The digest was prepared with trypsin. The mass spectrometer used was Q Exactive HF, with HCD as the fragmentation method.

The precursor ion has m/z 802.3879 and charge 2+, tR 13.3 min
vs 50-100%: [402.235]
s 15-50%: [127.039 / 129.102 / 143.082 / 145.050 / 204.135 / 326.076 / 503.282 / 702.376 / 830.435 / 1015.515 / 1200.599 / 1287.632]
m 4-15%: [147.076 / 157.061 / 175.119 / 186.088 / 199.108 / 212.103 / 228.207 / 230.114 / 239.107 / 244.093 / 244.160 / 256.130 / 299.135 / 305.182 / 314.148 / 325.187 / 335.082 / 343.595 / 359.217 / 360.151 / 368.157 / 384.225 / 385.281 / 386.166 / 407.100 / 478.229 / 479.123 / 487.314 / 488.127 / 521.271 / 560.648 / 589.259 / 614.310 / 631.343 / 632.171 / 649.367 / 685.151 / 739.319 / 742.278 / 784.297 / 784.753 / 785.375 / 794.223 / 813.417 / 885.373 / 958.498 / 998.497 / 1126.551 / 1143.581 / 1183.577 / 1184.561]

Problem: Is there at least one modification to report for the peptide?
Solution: Modifications to report: none.

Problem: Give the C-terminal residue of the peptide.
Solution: K, that is, lysine.

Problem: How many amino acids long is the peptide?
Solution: 17 residues.

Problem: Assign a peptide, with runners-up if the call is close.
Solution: AASSSGQGQQAQTPTGK
How sure: secure
Could also be: none

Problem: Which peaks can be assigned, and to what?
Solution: y1-H2O 129.102 | b2 143.082 | int. GQ 186.088 | int. TP 199.108 | y2 204.135 | b3-H2O 212.103 | b3 230.114 | int. PTG 256.130 | b4-H2O 299.135 | y3 305.182 | int. QGQ 314.148 | int. SSGQ 360.151 | y4-H2O 384.225 | b5-H2O 386.166 | y4 402.235 | y5 503.282 | b7 589.259 | y6-NH3 614.310 | y6 631.343 | y7 702.376 | y8-NH3 813.417 | y8 830.435 | b10-NH3 885.373 | y9 958.498 | y10-NH3 998.497 | y10 1015.515 | y11-NH3 1126.551 | y11 1143.581 | y12-NH3 1183.577 | y12 1200.599 | y13 1287.632

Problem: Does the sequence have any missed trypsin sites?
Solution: No, none.

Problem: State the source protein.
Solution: Casein kinase I isoform alpha (CSNK1A1, P48729), residues 309 to 325.